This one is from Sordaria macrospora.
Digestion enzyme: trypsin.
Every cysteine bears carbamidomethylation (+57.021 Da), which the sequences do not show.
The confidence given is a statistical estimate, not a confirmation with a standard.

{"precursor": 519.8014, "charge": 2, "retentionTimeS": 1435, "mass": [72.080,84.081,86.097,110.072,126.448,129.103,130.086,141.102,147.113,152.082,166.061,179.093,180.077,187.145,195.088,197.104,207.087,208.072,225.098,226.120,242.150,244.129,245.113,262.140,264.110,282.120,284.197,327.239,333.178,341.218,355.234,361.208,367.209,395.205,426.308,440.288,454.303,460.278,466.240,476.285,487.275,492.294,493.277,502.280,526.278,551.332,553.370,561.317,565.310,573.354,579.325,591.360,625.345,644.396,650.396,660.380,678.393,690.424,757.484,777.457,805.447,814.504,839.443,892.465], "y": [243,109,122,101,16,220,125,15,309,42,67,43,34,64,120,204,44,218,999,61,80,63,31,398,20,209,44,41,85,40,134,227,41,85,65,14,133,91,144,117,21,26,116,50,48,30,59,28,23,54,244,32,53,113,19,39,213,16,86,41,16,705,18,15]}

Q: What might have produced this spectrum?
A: SHGLALVVDK
Estimated confidence: confident
Not ruled out: nothing close

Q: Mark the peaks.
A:
* 72.080 = V immonium
* 84.081 = K-NH3 immonium
* 86.097 = L/I immonium
* 110.072 = H immonium
* 129.103 = y1-H2O
* 130.086 = y1-NH3
* 147.113 = y1
* 195.088 = internal HG
* 197.104 = a2
* 207.087 = b2-H2O
* 225.098 = b2
* 242.150 = internal GLA
* 244.129 = y2-H2O
* 245.113 = y2-NH3
* 262.140 = y2
* 264.110 = b3-H2O
* 282.120 = b3
* 284.197 = internal ALV
* 355.234 = internal GLAL
* 361.208 = y3
* 367.209 = a4
* 395.205 = b4
* 460.278 = y4
* 466.240 = b5
* 476.285 = y9 2+
* 551.332 = a6
* 561.317 = b6-H2O
* 579.325 = b6
* 644.396 = y6
* 650.396 = a7
* 660.380 = b7-H2O
* 678.393 = b7
* 757.484 = y7
* 777.457 = b8
* 814.504 = y8

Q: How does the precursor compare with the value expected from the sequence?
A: Theoretical m/z 519.8007; mass error +1.3 ppm.

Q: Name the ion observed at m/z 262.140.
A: m/z 262.140, ion y2, the last 2 residues (DK), charge 1+.